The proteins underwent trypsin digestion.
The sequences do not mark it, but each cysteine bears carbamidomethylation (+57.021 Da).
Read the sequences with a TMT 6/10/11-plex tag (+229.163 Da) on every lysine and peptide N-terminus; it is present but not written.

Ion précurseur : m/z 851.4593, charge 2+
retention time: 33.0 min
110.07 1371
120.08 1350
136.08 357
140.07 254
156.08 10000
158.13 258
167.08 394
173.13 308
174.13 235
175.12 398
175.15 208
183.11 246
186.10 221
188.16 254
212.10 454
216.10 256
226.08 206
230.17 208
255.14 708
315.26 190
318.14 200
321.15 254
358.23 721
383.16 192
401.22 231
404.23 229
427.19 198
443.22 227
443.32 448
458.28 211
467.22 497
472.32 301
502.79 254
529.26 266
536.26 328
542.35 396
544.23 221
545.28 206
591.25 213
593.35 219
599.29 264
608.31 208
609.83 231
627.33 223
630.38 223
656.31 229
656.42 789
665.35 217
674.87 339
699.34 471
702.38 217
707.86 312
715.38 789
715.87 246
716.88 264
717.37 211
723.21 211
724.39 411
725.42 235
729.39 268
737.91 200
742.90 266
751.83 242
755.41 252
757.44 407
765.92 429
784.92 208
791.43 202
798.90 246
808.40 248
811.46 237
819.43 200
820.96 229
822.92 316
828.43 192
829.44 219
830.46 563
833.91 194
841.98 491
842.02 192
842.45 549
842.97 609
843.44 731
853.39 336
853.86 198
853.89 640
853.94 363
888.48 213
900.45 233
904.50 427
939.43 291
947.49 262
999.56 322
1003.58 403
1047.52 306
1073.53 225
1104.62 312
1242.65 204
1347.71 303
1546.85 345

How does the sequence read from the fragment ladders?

In neutral form, the 2+ precursor at m/z 851.4593 has a mass of 1700.904 Da.

y ions, from the C-terminus, starting at water plus a proton (19.018):
y1 156.08: +137.06 = H
y2 255.14: +99.06 = V
y? 699.34: +444.20 = a gap, left open
y? 1073.53: +374.19 = a gap, left open
Subtracting the last y ion from MH+: 628.38 = a gap, left open

b ladder (N-terminus first), start = proton (1.007):
b1 358.23: +357.22 = Q with the terminal +229.16
b3 542.35: +184.12 = tentatively A + L/I, order unknown
b5 757.44: +215.09 = tentatively N + T, or Q + S, order unknown
b6 904.50: +147.06 = F
b7 1003.58: +99.08 = V
b8 1104.62: +101.04 = T
b? 1546.85: +442.23 = a gap, left open
From the final b ion to the full peptide (MH+, water subtracted): 137.05 = H

Between the cleavages of b 542.35 and y 1073.53, by the precursor mass: 87.04 = S
Between the cleavages of b 757.44 and y 1073.53, by the precursor mass: 128.05 = Q
Between the cleavages of b 1104.62 and y 255.14, by the precursor mass: 343.16 = a gap, left open

So far the sequence reads Q[184.12]SQFVT[343.16]VH, with masses in place of the unread parts.

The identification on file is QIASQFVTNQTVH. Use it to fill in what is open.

IA weighs 184.121, for the gap of 184.12.
NQT weighs 343.149, for the gap of 343.16.
Its calculated mass is 1700.905 Da, and the precursor gives 1700.904.

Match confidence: 99%
What each peak is:
ion	m/z
imm H	110.07
imm F	120.08
y1	156.08
cleaved tag	230.17
y2	255.14
b1	358.23
a2	443.32
y4-NH3	467.22
b3	542.35
y6	699.34
b5	757.44
p-H2O(2+)	842.45
b6	904.50
b7	1003.58
y9	1073.53
b8	1104.62
b12	1546.85